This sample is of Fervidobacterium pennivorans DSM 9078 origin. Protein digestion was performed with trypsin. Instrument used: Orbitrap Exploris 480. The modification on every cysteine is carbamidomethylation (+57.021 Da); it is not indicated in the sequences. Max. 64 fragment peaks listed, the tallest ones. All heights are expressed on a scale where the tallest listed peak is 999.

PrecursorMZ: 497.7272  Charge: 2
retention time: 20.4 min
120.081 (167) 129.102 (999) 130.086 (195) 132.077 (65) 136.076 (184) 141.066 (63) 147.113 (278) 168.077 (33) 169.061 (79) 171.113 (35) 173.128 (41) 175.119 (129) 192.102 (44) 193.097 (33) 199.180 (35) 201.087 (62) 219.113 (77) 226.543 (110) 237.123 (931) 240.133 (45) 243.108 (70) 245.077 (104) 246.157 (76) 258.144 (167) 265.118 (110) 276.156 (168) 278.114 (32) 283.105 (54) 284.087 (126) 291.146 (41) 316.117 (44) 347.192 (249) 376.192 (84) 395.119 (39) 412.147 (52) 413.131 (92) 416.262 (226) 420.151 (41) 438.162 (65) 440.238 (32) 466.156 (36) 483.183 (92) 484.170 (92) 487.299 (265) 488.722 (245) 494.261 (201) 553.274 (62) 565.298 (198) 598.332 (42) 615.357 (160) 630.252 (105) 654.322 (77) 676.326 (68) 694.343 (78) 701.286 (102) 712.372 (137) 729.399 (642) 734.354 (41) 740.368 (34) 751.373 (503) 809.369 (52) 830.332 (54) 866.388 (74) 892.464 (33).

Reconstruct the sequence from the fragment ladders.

Since the precursor at m/z 497.7272 has charge 2+, its neutral mass is 993.440 Da.

Start at 19.018 (water plus a proton) and follow the y series from the C-terminus:
y1 147.113: +128.095 = K
y2 276.156: +129.043 = E
y3 347.192: +71.036 = A
y4 494.261: +147.069 = F
y5 565.298: +71.037 = A
y6 694.343: +129.045 = E
y7 809.369: +115.026 = D
y8 866.388: +57.019 = G
How far from the last y ion to MH+? 128.06 = Q

Peptide: QGDEAFAEK | calculated mass: 993.440 Da.

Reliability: 0.99
Peak assignments:
y1-H2O: 129.10
y1: 147.11
y3: 347.19
p-H2O++: 488.72
y4: 494.26
y5: 565.30
y1-NH3: 130.09
y2: 276.16
immonium F: 120.08
y2-H2O: 258.14
b3-NH3: 284.09
b6-H2O: 630.25
b7-H2O: 701.29
b5-NH3: 484.17
b5-H2O: 483.18
b4-NH3: 413.13
b2-NH3: 169.06
y6: 694.34
y8: 866.39
y6-H2O: 676.33
b3-H2O: 283.11
b8-H2O: 830.33
y7: 809.37
b4-H2O: 412.15
b2-H2O: 168.08
Probable second peptide in the scan: TYNQAGIAR/2 at m/z 497.26, with y1 175.12, y2 246.16, b2 265.12, y4 416.26, y5 487.30, y6 615.36, y7 729.40, y8 892.46